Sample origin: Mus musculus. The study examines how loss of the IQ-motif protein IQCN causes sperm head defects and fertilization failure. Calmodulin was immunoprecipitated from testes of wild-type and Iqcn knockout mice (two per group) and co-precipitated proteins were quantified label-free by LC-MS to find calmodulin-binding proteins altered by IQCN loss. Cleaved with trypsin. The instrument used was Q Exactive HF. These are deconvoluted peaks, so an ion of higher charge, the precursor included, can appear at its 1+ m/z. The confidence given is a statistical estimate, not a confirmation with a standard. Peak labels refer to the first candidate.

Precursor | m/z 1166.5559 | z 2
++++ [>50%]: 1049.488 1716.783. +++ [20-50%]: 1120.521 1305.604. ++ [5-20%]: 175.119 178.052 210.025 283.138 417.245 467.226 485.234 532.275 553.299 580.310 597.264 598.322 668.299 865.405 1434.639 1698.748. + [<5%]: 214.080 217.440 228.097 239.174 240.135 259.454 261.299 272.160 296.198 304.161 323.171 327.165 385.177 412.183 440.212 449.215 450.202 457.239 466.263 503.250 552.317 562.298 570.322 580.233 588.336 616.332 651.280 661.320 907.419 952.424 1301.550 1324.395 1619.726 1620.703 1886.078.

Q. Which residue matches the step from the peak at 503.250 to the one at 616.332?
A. They sit 113.082 apart, and that matches leucine or isoleucine (L/I) (residue mass 113.084).

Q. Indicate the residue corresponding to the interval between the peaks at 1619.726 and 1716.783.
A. With a residue mass of 97.053, proline (P) matches the gap of 97.057.

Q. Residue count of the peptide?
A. Peptide length = 23 residues.

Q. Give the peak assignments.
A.
175.119: y1
272.160: b3
283.138: internal PGQ
304.161: y2
412.183: internal PGQE
417.245: y3
485.234: b6-H2O
503.250: b6
532.275: y4
588.336: a7
597.264: internal PGQEGQ
598.322: b7-H2O
616.332: b7
661.320: y5
865.405: y7
1049.488: y9
1120.521: y10
1305.604: y12
1434.639: y13
1619.726: y15
1716.783: y16

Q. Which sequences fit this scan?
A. LGTSGSLPGQEGQAPSGFEDLER
Confidence: almost certain

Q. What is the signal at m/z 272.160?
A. That's b3 at m/z 272.160, in other words the first 3 residues (LGT), charge 1+.

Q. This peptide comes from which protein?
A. Unconventional myosin-VIIa (Myo7a, P97479), residues 950 to 972.

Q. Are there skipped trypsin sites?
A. Zero missed sites.

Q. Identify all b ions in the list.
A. b3, b6 and b7.